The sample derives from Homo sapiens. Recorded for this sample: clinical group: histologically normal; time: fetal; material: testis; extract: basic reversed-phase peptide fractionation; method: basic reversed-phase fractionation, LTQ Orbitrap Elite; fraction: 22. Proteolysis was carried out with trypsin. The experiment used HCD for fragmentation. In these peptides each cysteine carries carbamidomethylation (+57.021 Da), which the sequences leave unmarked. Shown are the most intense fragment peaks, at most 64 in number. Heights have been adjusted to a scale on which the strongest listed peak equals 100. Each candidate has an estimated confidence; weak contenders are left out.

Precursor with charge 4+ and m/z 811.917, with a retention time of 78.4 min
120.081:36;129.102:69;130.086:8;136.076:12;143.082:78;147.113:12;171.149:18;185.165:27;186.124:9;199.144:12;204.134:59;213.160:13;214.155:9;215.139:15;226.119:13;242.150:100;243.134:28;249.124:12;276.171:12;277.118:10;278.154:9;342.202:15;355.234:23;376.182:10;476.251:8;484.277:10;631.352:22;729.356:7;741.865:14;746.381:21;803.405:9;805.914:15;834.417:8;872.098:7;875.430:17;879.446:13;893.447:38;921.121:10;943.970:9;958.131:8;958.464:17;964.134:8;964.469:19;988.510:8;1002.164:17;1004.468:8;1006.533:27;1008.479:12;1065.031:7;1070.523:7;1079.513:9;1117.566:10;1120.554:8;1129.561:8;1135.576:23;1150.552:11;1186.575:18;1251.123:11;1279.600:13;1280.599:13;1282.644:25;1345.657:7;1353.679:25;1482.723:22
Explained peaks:
- 120.08: F immonium
- 129.10: y1-H2O
- 130.09: y1-NH3
- 143.08: b1
- 147.11: y1
- 185.17: int VI-CO
- 186.12: y2-H2O
- 204.13: y2
- 213.16: int VI
- 214.16: a2
- 215.14: int IE-CO
- 242.15: b2
- 243.13: int IE
- 249.12: int EF-CO
- 276.17: int FK
- 277.12: int EF
- 342.20: int VIE
- 355.23: b3
- 376.18: y4
- 476.25: int FKEA
- 484.28: b4
- 631.35: b5
- 729.36: y7-NH3
- 741.87: y13++
- 746.38: y7
- 805.91: y14++
- 872.10: b21+++
- 875.43: y8-H2O
- 879.45: y15++
- 893.45: y8
- 921.12: y23+++
- 943.97: y16++
- 964.13: y24+++
- 964.47: y24+++ 13C
- 988.51: b8
- 1006.53: y9
- 1065.03: y18++
- 1117.57: y10-H2O
- 1120.55: y19-NH3++
- 1135.58: y10
- 1186.58: y20++
- 1282.64: y11
- 1353.68: y12
- 1482.72: y13
Peptide candidates:
1. [Carbamyl]-VVIEFNKDQLEEFKEAFELFDRVGDGK: 0.90
Elemental formula: C147H222N36O47; Monoisotopic mass: 3243.6088 Da; Explained intensity: 81%; Bond coverage: 22 of 26; Protein: Myosin light chain 6B (MYL6B, P14649); Position in protein: 57-83; Organism: Homo sapiens; Order not fixed by the main ion series: N6-K7, L10-E11, R22-V23, G24-D25